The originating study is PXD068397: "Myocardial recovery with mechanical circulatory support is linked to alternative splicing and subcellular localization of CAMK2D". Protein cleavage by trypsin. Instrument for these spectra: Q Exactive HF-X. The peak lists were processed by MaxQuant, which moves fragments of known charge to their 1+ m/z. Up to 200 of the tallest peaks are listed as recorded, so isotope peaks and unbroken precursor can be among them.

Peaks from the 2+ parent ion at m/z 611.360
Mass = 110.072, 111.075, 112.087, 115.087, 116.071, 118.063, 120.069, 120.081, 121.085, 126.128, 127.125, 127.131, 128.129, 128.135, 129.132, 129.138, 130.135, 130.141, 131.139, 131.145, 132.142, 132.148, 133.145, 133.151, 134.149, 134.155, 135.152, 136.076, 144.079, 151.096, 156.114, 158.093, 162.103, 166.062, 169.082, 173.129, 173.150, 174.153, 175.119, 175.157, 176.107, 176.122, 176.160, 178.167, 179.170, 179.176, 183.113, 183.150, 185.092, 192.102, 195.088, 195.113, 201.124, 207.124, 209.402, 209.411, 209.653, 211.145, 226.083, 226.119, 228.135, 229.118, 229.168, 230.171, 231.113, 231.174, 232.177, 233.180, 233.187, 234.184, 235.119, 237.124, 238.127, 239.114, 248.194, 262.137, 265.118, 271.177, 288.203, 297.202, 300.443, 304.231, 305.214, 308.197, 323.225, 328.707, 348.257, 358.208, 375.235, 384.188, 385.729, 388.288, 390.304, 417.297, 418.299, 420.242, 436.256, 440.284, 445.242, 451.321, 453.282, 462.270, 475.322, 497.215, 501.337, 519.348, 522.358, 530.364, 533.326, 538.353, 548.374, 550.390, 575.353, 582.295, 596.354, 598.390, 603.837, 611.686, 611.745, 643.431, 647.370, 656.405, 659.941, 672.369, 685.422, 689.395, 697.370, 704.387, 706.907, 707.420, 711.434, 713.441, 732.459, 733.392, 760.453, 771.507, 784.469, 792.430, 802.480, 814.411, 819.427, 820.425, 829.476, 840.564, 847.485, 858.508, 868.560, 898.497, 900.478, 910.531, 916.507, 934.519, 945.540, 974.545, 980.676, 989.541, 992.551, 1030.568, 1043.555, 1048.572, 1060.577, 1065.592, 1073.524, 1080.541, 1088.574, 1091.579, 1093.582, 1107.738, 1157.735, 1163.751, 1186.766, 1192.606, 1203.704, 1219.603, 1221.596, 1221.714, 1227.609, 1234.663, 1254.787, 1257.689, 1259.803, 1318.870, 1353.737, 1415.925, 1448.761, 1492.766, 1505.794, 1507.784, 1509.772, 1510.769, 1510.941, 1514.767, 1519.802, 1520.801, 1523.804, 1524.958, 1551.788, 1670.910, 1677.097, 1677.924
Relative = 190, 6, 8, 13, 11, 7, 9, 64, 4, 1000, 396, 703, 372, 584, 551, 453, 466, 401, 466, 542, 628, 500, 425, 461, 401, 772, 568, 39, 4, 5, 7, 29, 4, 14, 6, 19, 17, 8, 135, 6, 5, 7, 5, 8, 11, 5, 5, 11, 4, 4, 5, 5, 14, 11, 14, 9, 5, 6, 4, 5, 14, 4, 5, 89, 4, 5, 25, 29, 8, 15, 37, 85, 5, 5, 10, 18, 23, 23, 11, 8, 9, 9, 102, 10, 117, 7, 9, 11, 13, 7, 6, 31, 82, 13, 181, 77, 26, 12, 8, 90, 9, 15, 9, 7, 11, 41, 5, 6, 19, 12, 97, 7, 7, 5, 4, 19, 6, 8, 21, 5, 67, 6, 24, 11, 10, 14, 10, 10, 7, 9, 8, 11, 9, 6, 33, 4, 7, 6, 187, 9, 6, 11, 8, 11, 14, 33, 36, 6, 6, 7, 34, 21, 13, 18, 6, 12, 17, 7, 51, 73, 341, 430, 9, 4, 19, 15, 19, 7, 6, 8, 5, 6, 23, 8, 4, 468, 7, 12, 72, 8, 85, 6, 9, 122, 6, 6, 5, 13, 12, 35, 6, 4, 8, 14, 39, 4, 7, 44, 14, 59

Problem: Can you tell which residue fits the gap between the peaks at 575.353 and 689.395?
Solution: Difference 114.042, in line with asparagine (N) (residue mass 114.043).

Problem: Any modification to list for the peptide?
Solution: Yes - a TMTpro tag on the N-terminus.

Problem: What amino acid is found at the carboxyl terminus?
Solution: That is arginine (R).

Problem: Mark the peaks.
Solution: 175.12 (y1) | 288.20 (y2) | 375.24 (y3) | 462.27 (y4) | 575.35 (y5) | 689.40 (y6) | 802.48 (y7) | 420.24 (b1) | 533.33 (b2) | 647.37 (b3) | 760.45 (b4) | 847.49 (b5) | 934.52 (b6) | 158.09 (y1-17) | 271.18 (y2-17) | 358.21 (y3-17) | 445.24 (y4-17) | 672.37 (y6-17) | 784.47 (y7-18) | 829.48 (b5-18) | 916.51 (b6-18) | 1030.57 (b7-17) | 732.46 (a4) | 1221.71 (p) | 112.09 (immonium R-17) | 305.21 (cleaved tag) | 126.13 (reporter ion) | 127.13 (reporter ion) | 127.13 (reporter ion) | 128.13 (reporter ion) | 128.14 (reporter ion) | 129.13 (reporter ion) | 129.14 (reporter ion) | 130.14 (reporter ion) | 130.14 (reporter ion) | 131.14 (reporter ion) | 131.15 (reporter ion) | 132.14 (reporter ion) | 132.15 (reporter ion) | 133.15 (reporter ion) | 133.15 (reporter ion) | 134.15 (reporter ion) | 134.16 (reporter ion) | 135.15 (reporter ion) | 176.12 (y1 iso1)

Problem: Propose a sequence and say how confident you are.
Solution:
#1 [TMTpro]-DINLSSLR [very high]